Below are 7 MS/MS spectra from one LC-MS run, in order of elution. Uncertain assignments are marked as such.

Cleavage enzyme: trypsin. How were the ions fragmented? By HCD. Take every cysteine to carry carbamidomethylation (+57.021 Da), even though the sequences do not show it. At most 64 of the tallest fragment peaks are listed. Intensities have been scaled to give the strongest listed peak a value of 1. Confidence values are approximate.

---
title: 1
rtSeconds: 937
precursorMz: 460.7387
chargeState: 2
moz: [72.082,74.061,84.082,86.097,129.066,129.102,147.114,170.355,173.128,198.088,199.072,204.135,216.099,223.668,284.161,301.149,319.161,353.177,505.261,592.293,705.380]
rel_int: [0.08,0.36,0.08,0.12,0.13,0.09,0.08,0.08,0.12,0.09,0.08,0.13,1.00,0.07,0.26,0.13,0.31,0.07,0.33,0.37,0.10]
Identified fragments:
y1 147.114
y2 204.135
y3 319.161
y5 505.261
y6 592.293
y7 705.380
b2 216.099
y1-H2O 129.102
y3-H2O 301.149
b2-H2O 198.088
b2-NH3 199.072
a1 74.061
V immonium 72.082
K-NH3 immonium 84.082
L/I immonium 86.097
Top candidate: TNISSVS(fo)GK (high, 85%)
Precursor mass error: +1.9 ppm; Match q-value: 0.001; Order not fixed by the main ion series: T1-N2, S5-V6

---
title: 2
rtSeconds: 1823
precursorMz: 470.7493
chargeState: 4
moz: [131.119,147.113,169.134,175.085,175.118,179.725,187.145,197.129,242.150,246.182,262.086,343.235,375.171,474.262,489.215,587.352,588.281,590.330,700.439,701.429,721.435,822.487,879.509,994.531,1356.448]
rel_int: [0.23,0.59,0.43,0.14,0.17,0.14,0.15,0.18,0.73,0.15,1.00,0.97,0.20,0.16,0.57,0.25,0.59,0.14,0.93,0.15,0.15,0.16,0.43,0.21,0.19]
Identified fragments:
y1 147.113
y2 246.182
y3 343.235
y6 721.435
y7 822.487
y8 879.509
y9 994.531
b2 262.086
b3 375.171
b4 489.215
b5 588.281
int. PV-CO 169.134
int. PV 197.129
int. LQ 242.150
Top candidate: NM(ox)INVALNN(deam)GTLQHPVK (high, 85%)
Precursor mass error: +3.1 ppm; Order not fixed by the main ion series: N1-M2, A6-N8, L12-H14

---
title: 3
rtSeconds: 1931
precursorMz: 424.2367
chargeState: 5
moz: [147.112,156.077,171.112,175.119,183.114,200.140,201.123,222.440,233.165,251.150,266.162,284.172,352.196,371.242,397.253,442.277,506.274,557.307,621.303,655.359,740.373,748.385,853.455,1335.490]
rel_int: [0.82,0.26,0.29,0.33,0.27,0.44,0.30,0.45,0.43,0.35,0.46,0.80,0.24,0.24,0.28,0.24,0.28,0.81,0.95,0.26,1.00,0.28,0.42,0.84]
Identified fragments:
y1 147.112
y2 284.172
y3 397.253
b2 171.112
b7 740.373
b8 853.455
b10++ 557.307
y2-H2O 266.162
int. IH 251.150
int. TIH 352.196
Top candidate: VATIHM(ox)AIFIQNINHLHK with an M+1 precursor (high, 85%)
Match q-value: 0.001; Order not fixed by the main ion series: V1-A2, T3-A7, F9-I10, Q11-H15

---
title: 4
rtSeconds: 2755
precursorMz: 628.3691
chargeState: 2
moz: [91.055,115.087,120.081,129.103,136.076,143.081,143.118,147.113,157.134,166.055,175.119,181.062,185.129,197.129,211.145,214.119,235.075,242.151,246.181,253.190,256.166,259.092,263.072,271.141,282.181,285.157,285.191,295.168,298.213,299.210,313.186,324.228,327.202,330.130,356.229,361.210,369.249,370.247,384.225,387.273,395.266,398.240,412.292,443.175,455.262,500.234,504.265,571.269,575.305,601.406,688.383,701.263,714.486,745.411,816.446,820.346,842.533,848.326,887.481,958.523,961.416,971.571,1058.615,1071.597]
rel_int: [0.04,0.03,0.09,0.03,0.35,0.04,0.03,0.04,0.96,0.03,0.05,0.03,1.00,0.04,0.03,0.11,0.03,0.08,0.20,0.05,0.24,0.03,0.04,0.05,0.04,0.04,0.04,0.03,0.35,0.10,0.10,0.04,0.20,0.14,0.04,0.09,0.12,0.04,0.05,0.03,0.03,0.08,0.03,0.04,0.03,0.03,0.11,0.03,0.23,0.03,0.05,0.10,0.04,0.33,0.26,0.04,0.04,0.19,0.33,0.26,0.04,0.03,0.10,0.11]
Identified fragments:
y1 147.113
y2 246.181
y3 361.210
y4 504.265
y5 575.305
y6 688.383
y7 745.411
y8 816.446
y9 887.481
y10 958.523
y11 1071.597
b2 185.129
b3 298.213
b4 369.249
y1-H2O 129.103
a2 157.134
int. AA-CO 115.087
int. AA 143.081
int. AAA 214.119
int. AGI 242.151
int. LAA 256.166
int. E(me)D 259.092
int. AAAG 271.141
int. AAGI 313.186
int. LAAA 327.202
int. AE(me)D 330.130
Top candidate: AILAAAGIAE(me)DVK (high, 90%)
Precursor mass error: +4.2 ppm; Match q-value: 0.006; Order not fixed by the main ion series: A1-I2

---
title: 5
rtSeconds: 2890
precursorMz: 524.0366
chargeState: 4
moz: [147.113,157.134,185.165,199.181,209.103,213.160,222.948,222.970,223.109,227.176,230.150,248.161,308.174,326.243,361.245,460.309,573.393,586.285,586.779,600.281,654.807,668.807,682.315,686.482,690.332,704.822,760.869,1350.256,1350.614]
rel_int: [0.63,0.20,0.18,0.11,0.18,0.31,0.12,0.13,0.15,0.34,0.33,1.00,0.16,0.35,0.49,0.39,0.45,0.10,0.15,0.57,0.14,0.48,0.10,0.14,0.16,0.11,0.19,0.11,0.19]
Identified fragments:
y1 147.113
y2 248.161
y3 361.245
y4 460.309
y5 573.393
y6 686.482
b3 308.174
b11++ 600.281
b12++ 668.807
b14++ 760.869
y2-H2O 230.150
int. LV-CO 185.165
int. LL-CO 199.181
int. AH 209.103
int. LV 213.160
int. LL 227.176
int. LLV 326.243
Top candidate: VAHVQVGNNLEHALLVLTK plus a calcium ion in place of two protons (+37.947 Da), site not determined (high, 90%)

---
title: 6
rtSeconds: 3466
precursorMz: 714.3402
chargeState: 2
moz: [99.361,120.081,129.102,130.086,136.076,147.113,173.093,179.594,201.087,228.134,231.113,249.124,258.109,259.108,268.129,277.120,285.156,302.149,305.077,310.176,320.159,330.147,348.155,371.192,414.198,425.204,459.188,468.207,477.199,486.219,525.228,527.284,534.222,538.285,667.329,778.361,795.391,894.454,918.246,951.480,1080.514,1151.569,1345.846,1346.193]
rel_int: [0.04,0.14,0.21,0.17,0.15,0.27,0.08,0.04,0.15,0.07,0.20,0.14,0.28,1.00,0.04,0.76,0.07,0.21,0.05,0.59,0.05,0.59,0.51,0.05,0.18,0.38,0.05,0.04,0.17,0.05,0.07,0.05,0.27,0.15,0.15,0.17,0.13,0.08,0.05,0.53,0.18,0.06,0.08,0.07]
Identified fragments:
y1 147.113
y2 310.176
y3 425.204
y4 538.285
y5 667.329
y6 795.391
y7 894.454
y8 951.480
y9 1080.514
y10 1151.569
b2 277.120
b3 348.155
b4 477.199
b5 534.222
y1-H2O 129.102
y1-NH3 130.086
y6-NH3 778.361
b2-H2O 259.108
b3-H2O 330.147
b4-H2O 459.188
a2 249.124
a3 320.159
int. TA 173.093
int. AE 201.087
int. VQ 228.134
int. QE 258.109
int. GVQ 285.156
int. QEI 371.192
int. EGVQ 414.198
int. QEID 486.219
F immonium 120.081
Y immonium 136.076
Top candidate: (fo)-FTAEGVQEIDYK (moderate, 80%); FT(fo)AEGVQEIDYK (very low, 10%)
Positional isomers that this scan does not fully resolve.

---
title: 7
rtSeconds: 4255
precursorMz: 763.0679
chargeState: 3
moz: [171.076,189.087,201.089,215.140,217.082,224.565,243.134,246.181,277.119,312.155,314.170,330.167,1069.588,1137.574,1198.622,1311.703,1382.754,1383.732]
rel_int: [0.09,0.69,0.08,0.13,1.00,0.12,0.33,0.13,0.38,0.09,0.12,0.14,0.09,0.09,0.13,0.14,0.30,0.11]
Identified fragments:
y2 246.181
y9 1069.588
y10 1198.622
y11 1311.703
y12 1382.754
b2 217.082
b3 330.167
b3-H2O 312.155
a2 189.087
int. EL 243.134
int. FE 277.119
int. LEA 314.170
Top candidate: SELEAFEVALENVRPT(fo)VEVK (very low, 35%)